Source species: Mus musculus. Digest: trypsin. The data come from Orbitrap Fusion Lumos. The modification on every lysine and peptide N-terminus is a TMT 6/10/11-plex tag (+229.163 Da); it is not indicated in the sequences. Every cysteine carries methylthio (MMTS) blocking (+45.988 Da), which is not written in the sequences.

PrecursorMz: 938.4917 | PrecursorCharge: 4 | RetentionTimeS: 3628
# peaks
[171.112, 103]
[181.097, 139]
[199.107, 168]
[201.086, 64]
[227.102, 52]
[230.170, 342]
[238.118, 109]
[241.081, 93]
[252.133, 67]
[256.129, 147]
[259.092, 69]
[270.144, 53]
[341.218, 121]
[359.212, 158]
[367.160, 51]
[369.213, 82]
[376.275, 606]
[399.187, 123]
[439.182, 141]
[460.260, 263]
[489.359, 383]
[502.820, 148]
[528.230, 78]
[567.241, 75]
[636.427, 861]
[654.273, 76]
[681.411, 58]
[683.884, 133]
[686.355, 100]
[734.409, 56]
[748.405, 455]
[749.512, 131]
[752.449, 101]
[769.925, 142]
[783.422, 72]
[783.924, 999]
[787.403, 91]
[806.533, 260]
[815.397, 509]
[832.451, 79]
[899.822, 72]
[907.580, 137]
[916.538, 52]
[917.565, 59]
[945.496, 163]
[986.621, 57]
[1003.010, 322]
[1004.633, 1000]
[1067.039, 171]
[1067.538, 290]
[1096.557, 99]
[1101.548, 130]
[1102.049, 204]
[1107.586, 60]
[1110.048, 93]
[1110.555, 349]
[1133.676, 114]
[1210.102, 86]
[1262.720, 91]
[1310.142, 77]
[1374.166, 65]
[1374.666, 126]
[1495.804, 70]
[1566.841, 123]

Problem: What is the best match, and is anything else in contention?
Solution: Q[+0.9840]TPEEPPKEAPPEDQSPTAEEPTGIFLK
Estimated confidence: confident, 99%

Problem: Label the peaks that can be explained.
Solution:
| m/z | ion |
|---|---|
| 376.275 | y1 |
| 489.359 | y2 |
| 636.427 | y3 |
| 749.512 | y4 |
| 806.533 | y5 |
| 907.580 | y6 |
| 1004.633 | y7 |
| 502.820 | y7++ |
| 1133.676 | y8 |
| 1262.720 | y9 |
| 359.212 | b1 |
| 460.260 | b2 |
| 686.355 | b4 |
| 815.397 | b5 |
| 683.884 | b8++ |
| 1495.804 | b9 |
| 748.405 | b9++ |
| 1566.841 | b10 |
| 783.924 | b10++ |
| 832.451 | b11++ |
| 945.496 | b13++ |
| 1003.010 | b14++ |
| 1067.039 | b15++ |
| 1110.555 | b16++ |
| 1374.166 | b21++ |
| 986.621 | y7-H2O |
| 1101.548 | b16-H2O++ |
| 1102.049 | b16-NH3++ |
| 787.403 | a5 |
| 171.112 | int(GI) |
| 181.097 | int(TP-H2O) |
| 199.107 | int(TP) |
| 201.086 | int(EA) |
| 227.102 | int(PE) |
| 238.118 | int(PTG-H2O) |
| 241.081 | int(EE-H2O) |
| 252.133 | int(PTA-H2O) |
| 256.129 | int(PTG) |
| 259.092 | int(EE) |
| 270.144 | int(PTA) |
| 369.213 | int(PTGI) |
| 399.187 | int(PTAE) |
| 439.182 | int(PPED) |
| 528.230 | int(PTAEE) |
| 567.241 | int(PPEDQ) |
| 654.273 | int(PPEDQS) |
| 681.411 | int(EPPK) |
| 752.449 | int(PPKEA) |
| 230.170 | tag ion |
| 1067.538 | b15++ isotope |
| 1374.666 | b21++ isotope |

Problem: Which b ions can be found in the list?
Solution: b1, b2, b4, b5, b8, b9, b10, b11, b13, b14, b15, b16 and b21.

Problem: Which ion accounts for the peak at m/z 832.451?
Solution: Ion: b11++. m/z: 832.451. Corresponds to the first 11 residues (QTPEEPPKEAP), charge 2+.